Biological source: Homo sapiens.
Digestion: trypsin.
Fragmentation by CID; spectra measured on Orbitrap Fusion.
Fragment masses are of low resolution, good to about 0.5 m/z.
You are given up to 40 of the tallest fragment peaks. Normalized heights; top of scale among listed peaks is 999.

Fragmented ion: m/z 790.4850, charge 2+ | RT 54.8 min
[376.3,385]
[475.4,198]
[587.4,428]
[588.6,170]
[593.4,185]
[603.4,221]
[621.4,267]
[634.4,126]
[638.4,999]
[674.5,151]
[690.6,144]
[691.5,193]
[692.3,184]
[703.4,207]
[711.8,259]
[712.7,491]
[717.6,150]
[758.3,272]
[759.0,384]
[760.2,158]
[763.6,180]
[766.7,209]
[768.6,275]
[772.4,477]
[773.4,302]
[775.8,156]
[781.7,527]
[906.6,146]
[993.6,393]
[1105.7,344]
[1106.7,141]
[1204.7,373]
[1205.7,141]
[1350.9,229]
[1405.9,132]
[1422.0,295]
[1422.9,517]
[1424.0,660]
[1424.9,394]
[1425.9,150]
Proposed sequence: [TMT6plex]-K[TMT6plex]SDTSQVK[TMT6plex]
ID confidence: confident
Modified residues: a TMT 6/10/11-plex tag on the N-terminus, a TMT 6/10/11-plex tag on K1 and a TMT 6/10/11-plex tag on K8
Monoisotopic mass: 1578.9550 Da
Precursor error: +0.3 ppm
Intensity explained: 32%
Backbone bonds with an ion: 6 of 7
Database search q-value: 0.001
Observed mass: 1578.955 Da
Matched peaks: 376.3 is y1, 475.4 is y2, 587.4 is b1, 588.6 is b1 13C, 603.4 is y3, 674.5 is b2, 690.6 is y4, 781.7 is precursor-H2O++, 906.6 is y6, 993.6 is y7, 1105.7 is b6, 1106.7 is b6 13C, 1204.7 is b7, 1205.7 is b7 13C